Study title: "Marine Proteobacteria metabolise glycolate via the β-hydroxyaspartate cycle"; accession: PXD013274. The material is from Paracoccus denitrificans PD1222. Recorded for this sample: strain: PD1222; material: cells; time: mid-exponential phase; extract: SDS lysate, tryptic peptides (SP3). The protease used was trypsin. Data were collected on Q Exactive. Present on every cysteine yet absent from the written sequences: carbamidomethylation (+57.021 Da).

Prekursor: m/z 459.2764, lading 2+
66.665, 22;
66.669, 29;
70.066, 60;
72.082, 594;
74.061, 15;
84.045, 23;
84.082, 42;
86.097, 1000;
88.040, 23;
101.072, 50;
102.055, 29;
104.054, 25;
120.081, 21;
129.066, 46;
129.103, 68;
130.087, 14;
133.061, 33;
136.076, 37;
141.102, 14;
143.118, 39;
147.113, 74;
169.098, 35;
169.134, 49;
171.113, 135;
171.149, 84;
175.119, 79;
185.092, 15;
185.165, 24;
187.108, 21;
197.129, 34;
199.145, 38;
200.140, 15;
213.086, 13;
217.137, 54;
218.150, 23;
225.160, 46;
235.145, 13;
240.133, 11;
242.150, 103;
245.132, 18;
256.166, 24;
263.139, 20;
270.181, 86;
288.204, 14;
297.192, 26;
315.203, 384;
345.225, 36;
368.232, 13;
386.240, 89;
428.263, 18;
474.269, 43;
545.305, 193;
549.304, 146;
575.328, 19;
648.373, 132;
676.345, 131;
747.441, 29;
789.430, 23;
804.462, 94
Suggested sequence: LGVVYAPAK - 0.99
Mods: none
Formula: C44H72N10O11
Monoisotopic mass: 916.5382 Da
Error: +0.0 ppm
Matched intensity: 73%
Bonds covered: 8 of 8
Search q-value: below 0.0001
From protein: 3'(2'),5'-bisphosphate nucleotidase CysQ (cysQ, A1B4E7)
Location: 114-122
Species: Paracoccus denitrificans
Order not shown by the fragments: none
Interpreted peaks:
86.097: Imm-L/I
72.082: Imm-V
315.203: y3
549.304: y5
171.113: b2
648.373: y6
804.462: y8
386.240: y4
270.181: b3
171.149: internal-VV-CO
147.113: y1
129.103: y1-H2O
70.066: Imm-P
84.082: Imm-K-NH3
143.118: a2
199.145: internal-VV
136.076: Imm-Y
169.098: internal-AP
747.441: y7
297.192: y3-H2O
256.166: internal-GVV
218.150: y2
263.139: internal-VY
200.140: y2-H2O
130.087: y1-NH3
141.102: internal-AP-CO
235.145: internal-VY-CO
368.232: y4-H2O
240.133: internal-APA
Probable second peptide in the scan: GALMAEVAR/2 at m/z 459.25, with b2 129.066, y1 175.119, b3 242.150, y3 345.225, y4 474.269, y5 545.305, y6 676.345, y7 789.430